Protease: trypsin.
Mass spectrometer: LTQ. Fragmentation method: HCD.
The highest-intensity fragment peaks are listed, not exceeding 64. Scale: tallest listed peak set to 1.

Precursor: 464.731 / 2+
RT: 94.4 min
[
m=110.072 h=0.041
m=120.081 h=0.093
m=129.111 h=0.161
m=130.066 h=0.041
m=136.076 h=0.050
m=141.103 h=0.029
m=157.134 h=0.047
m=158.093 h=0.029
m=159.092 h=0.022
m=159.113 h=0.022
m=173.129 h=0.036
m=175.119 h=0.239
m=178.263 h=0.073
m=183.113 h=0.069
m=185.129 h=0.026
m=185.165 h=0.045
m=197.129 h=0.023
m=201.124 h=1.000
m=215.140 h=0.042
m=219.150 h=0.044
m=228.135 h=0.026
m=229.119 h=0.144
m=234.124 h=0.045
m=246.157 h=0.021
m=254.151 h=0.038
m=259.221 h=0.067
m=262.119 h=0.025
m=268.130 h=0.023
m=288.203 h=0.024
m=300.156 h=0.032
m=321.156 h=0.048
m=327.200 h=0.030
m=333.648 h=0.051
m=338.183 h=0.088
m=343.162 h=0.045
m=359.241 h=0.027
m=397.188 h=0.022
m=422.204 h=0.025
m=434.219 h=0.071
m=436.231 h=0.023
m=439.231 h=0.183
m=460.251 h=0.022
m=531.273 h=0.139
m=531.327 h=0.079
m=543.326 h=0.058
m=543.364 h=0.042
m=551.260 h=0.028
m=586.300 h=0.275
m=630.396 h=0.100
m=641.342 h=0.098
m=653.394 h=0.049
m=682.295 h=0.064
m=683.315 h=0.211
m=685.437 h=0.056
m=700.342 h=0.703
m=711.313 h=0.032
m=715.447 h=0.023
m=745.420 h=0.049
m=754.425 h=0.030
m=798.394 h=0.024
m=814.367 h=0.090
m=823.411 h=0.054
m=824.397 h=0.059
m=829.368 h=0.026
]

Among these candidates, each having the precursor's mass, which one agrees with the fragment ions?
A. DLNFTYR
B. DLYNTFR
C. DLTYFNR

A, namely DLNFTYR. Compare the matched b and y ions: 7 for A, 3 for B and 5 for C.

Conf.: 0.99
Peak assignments: a2 at 201.12; y5 at 700.34; y4 at 586.30; y1 at 175.12; y5-NH3 at 683.32; y3 at 439.23; b2 at 229.12; Imm-F at 120.08; y2 at 338.18; Imm-Y at 136.08; y2-NH3 at 321.16; int(NF-CO) at 234.12; b3 at 343.16; y1-NH3 at 158.09; int(LN) at 228.14; y3-NH3 at 422.20; int(NF) at 262.12